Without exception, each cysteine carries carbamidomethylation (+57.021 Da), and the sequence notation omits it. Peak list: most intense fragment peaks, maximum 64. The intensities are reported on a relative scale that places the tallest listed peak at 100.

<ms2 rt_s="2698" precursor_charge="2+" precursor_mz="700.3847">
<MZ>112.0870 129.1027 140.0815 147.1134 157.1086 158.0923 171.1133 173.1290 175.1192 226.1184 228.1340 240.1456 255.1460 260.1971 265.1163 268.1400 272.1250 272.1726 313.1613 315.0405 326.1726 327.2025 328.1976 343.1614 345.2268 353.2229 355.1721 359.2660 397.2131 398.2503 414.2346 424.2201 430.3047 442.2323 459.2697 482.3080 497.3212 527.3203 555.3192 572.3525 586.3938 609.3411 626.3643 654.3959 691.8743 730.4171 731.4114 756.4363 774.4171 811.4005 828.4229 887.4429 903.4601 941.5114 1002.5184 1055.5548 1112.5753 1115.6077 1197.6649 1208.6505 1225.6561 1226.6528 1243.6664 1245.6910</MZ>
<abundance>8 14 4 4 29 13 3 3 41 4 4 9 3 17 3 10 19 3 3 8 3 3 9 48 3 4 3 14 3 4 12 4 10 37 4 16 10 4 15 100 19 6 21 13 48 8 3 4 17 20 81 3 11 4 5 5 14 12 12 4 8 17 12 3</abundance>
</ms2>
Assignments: 175.1192: y1; 345.2268: y3; 459.2697: y4; 572.3525: y5; 774.4171: y7; 903.4601: y8; 1002.5184: y9; 1115.6077: y10; 1243.6664: y11; 398.2503: b3; 497.3212: b4; 626.3643: b5; 828.4229: b7; 941.5114: b8; 1055.5548: b9; 1112.5753: b10; 1225.6561: b11; 157.1086: y1-H2O; 158.0923: y1-NH3; 328.1976: y3-NH3; 1226.6528: y11-NH3; 268.1400: b2-NH3; 609.3411: b5-NH3; 811.4005: b7-NH3; 1197.6649: a11; 691.8743: prec-NH3(2+); 171.1133: int(GL); 228.1340: int(IN); 343.1614: int(DIN); 112.0870: imm(R-NH3)
Peptide candidates: {"RQLVESDINGLR": "99%"}
PTMs: none
Molecular formula: C58H102N20O20
Monoisotopic mass: 1398.7579 Da
Error: -2.2 ppm
Neutral mass: 1398.755 Da

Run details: The sample comes from Homo sapiens. The data were collected using HCD fragmentation.